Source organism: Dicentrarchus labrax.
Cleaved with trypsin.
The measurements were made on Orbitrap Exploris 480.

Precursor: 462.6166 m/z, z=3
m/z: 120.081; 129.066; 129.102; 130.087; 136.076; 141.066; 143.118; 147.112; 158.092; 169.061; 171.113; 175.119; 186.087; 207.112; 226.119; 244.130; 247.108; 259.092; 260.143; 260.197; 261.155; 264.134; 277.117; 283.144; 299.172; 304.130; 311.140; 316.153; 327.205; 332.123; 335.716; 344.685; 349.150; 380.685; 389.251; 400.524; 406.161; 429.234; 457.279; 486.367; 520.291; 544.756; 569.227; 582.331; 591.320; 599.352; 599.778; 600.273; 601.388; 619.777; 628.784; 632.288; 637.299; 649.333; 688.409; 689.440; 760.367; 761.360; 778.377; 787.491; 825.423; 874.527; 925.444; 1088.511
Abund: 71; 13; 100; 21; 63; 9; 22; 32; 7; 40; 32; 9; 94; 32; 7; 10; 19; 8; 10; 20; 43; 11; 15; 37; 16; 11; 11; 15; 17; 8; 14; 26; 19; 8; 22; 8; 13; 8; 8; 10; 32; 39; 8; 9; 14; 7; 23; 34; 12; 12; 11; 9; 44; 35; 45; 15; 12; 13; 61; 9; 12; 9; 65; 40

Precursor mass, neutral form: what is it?
With 1.00728 as the proton mass, (m/z − 1.00728) × 3 = 1384.828 Da.

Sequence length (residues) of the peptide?
Peptide length = 13 residues.

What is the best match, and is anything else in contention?
1. KKTGPSVSDLILK	99%

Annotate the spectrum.
mz,ion
129.10,b2++
130.09,y1-NH3+
147.11,y1+
171.11,b3-NH3++
260.20,y2+
335.72,y6-H2O++
486.37,y4+
582.33,b6-NH3+
599.35,b6+
601.39,y5+
787.49,y7+
874.53,y8+
Apparently also in the isolation window: LGQYFEEMKNK (3+), giving y2+ 261.16, b3+ 299.17, y3+ 389.25, y4+ 520.29, y5+ 649.33, y6+ 778.38, y7+ 925.44, y8+ 1088.51